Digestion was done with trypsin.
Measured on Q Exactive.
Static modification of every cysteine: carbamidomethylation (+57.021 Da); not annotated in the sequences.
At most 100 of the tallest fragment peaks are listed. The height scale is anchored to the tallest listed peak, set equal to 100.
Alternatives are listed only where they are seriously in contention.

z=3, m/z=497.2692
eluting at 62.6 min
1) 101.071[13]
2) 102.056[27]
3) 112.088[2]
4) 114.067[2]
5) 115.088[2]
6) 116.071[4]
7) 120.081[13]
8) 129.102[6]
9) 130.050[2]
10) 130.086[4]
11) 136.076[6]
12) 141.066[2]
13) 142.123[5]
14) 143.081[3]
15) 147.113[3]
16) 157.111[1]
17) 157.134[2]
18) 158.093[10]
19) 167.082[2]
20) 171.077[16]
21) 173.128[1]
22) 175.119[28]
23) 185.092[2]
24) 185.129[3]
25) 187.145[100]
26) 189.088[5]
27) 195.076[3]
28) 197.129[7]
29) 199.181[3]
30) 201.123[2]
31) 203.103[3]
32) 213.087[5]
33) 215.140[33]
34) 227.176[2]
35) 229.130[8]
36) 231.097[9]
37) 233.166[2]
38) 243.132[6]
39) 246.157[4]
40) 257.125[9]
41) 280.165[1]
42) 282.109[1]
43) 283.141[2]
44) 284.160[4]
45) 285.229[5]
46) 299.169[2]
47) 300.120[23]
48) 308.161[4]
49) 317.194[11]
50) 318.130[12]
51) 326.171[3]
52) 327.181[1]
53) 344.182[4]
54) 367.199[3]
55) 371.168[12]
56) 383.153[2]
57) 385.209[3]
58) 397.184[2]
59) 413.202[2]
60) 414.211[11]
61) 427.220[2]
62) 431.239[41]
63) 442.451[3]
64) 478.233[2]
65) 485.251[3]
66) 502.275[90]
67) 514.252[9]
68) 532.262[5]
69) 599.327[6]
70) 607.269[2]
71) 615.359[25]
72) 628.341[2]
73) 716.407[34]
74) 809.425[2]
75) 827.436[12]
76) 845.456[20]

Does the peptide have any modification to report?
Nope.

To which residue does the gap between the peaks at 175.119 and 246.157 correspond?
For a gap of 71.038, the match is alanine (A), with residue mass 71.037.

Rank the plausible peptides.
TLSTEIETLANAAR
Assignment confidence: very high
Alternative assignments: none in contention

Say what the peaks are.
187.145 = a2, 502.275 = y5, 431.239 = y4, 716.407 = y7, 215.140 = b2, 175.119 = y1, 102.056 = imm E, 615.359 = y6, 300.120 = internal STE-18, 845.456 = y8, 171.077 = internal ST-18, 827.436 = y8-18, 318.130 = internal STE, 317.194 = y3, 414.211 = y4-17, 158.093 = y1-17, 514.252 = b5-18, 257.125 = internal ANA, 231.097 = internal TE, 229.130 = y2-17, 197.129 = b2-18, 243.132 = internal EI, 189.088 = internal ST, 213.087 = internal TE-18, 532.262 = b5, 246.157 = y2, 284.160 = b3-18, 344.182 = internal TEI, 385.209 = b4-18, 485.251 = y5-17, 203.103 = internal TE-28, 143.081 = internal AA, 326.171 = internal TEI-18, 185.129 = internal LA, 157.134 = internal LA-28, 115.088 = internal AA-28, 112.088 = imm R-17, 201.123 = internal LS, 173.128 = internal LS-28

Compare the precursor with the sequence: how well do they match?
Calc. m/z 497.2667, error +4.9 ppm.

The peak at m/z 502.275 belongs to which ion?
Peak at m/z 502.275, assigned y5: the last 5 residues (ANAAR), charge 1+.

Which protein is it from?
HAMP domain-containing protein (FUT82_05875, A0AAE6M7A9, Treponema phagedenis), residues 572 to 585 (other genes whose proteins hold it: 1).

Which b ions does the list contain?
b2 and b5.